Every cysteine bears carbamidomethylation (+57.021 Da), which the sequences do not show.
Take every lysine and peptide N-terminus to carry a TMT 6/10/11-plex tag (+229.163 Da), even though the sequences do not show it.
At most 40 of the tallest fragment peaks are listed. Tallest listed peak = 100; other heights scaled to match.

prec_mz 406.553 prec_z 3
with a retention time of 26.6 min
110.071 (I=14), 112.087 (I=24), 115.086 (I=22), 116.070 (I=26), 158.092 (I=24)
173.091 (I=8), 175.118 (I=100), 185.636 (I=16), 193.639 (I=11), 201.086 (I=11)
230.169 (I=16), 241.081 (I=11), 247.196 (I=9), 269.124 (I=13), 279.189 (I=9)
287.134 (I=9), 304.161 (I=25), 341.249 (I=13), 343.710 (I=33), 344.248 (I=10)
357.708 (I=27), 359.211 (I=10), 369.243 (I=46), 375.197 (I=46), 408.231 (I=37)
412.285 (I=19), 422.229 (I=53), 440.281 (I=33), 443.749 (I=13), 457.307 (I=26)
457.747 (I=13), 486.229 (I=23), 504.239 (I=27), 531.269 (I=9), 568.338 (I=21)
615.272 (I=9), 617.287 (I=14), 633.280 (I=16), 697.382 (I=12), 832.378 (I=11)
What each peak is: y1 +R 175.118 | y2 +E 304.161 | y3 +A 375.197 | y4 +E 504.239 | y5 +E 633.280 | y7 +AQ 832.378 | b1^2 +R 193.639 | b2 +A 457.307 | b4^2 +QE 357.708 | b5^2 +E 422.229 | b6^2 +A 457.747 | y1-NH3 158.092 | y2-NH3 287.134 | y4-H2O 486.229 | y5-H2O 615.272 | b2-NH3 440.281 | b3-NH3 568.338 | b4-NH3 697.382 | internal EA-CO 173.091 | internal EA 201.086 | immonium R-NH3 112.087 | tag ion 230.169
Candidate: RAQEEAER (99%)
Mods: only the fixed ones; Molecular formula: C46[13C]4H85N16[15N]O18; Calculated mass: 1216.6363 Da; Bonds covered: 7 of 7; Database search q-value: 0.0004; Stretches of unproven order: none

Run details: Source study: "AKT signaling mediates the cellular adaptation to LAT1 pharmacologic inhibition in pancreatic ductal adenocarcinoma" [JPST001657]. Taxon: Homo sapiens. Sample conditions: strain: MIA PaCa-2; material: cells. The protein sample was treated with trypsin for digestion. The mass spectrometer used for acquisition was Q Exactive.